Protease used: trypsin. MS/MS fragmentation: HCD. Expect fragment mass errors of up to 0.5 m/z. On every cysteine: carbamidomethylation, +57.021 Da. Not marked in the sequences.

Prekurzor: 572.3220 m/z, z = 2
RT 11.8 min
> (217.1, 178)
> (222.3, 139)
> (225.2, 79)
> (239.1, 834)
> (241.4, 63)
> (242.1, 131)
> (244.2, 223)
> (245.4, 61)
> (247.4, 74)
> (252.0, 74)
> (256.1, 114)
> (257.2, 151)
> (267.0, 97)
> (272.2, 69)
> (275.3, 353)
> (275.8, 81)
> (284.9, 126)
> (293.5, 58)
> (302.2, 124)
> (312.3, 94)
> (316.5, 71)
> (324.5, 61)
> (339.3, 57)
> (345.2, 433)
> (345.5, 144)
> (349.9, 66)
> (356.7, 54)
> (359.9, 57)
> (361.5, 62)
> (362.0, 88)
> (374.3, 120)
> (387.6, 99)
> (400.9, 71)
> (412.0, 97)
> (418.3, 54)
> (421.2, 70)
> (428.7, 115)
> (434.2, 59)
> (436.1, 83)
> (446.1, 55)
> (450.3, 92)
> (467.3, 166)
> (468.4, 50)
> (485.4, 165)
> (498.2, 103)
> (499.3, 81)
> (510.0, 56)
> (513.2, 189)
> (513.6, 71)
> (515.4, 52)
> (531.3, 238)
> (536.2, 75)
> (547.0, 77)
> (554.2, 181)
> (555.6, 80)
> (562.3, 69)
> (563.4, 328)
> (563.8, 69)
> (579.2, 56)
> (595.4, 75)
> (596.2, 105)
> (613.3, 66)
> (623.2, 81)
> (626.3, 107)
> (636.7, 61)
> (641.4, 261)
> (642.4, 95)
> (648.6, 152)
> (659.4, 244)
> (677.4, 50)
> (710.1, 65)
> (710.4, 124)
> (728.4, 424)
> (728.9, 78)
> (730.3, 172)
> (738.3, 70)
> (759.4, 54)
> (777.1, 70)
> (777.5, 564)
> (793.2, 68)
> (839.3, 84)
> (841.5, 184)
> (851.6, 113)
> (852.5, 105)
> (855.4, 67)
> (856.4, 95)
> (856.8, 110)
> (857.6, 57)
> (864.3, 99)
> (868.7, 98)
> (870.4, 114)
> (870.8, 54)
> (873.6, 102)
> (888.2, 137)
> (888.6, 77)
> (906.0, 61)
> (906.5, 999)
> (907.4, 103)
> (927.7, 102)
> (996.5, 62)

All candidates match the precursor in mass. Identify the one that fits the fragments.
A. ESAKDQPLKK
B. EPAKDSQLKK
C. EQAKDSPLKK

ESAKDQPLKK (A). In terms of matched b and y ions, the counts are 11 for A, 4 for B and 4 for C.

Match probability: 0.99
Annotation:
217.1	b2+
257.2	y2-H2O+
275.3	y2+
485.4	y4+
513.2	b5-H2O+
531.3	b5+
563.4	prec-H2O++
595.4	y5-H2O+
641.4	b6-H2O+
659.4	b6+
728.4	y6+
738.3	b7-H2O+
927.7	y8+